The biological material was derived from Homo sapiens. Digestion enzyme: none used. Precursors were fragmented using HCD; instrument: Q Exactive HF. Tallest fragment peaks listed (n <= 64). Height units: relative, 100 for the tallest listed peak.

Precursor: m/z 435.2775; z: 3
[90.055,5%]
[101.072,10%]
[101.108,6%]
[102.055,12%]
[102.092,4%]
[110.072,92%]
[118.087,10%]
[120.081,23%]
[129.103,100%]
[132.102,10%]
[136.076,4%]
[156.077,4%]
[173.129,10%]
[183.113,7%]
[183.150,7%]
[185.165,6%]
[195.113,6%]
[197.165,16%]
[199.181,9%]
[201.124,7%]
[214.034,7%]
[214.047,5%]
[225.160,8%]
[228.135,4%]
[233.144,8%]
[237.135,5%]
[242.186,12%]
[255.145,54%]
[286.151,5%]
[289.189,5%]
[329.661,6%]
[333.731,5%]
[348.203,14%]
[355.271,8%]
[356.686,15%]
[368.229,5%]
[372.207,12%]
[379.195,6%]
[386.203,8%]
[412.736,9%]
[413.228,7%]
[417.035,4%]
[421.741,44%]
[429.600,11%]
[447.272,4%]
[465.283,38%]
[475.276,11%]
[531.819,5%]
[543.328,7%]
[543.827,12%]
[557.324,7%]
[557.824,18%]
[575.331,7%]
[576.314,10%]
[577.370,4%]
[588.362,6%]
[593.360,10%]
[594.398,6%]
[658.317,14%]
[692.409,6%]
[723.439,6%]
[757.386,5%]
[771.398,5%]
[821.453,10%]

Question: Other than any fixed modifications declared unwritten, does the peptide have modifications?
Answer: None.

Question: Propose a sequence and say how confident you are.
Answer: KLLKEVQPLHV
Match probability: 0.99

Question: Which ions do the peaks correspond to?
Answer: 101.072 [imm(Q)] | 101.108 [a1] | 102.055 [imm(E)] | 110.072 [imm(H)] | 118.087 [y1] | 225.160 [b2-NH3] | 233.144 [y4²⁺] | 237.135 [y2-H2O] | 242.186 [b2] | 255.145 [y2] | 348.203 [internal PLH] | 355.271 [b3] | 368.229 [y3] | 429.600 [p-NH3³⁺] | 447.272 [y4-H2O] | 465.283 [y4] | 475.276 [y8²⁺] | 531.819 [y9²⁺] | 576.314 [y5-NH3] | 588.362 [y10²⁺] | 594.398 [b5-H2O] | 692.409 [y6] | 821.453 [y7]

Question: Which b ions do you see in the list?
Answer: b2 and b3.

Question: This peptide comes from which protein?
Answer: Integrator complex subunit 9 (INTS9, Q9NV88), residues 459 to 469.